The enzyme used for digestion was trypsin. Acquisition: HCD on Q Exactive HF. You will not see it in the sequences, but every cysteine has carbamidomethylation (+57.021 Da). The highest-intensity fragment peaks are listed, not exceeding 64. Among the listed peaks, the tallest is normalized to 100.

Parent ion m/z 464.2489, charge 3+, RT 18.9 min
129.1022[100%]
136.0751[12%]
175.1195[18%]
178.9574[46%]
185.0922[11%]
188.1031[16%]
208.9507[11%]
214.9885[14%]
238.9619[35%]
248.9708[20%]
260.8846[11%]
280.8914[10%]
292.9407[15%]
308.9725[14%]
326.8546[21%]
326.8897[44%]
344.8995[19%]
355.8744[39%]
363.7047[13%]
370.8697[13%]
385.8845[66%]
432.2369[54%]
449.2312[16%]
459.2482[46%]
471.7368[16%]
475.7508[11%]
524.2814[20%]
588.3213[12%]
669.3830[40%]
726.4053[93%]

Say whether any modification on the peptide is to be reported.
No, there is none to report.

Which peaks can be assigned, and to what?
175.1195 [y1] | 188.1031 [a2] | 363.7047 [y6(2+)] | 432.2369 [y7(2+)] | 459.2482 [y3] | 475.7508 [y8(2+)] | 524.2814 [y9(2+)] | 588.3213 [y10(2+)] | 669.3830 [y5] | 726.4053 [y6]

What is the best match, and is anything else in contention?
NTKPSHGPIHFR (very strong, 99%)

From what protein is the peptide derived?
Large ribosomal subunit protein uL13z (RPL13AA, Q9SFU1), residues 68 to 79; the same sequence is also encoded elsewhere (other genes: 8).

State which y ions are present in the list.
y1, y3, y5, y6, y7, y8, y9 and y10.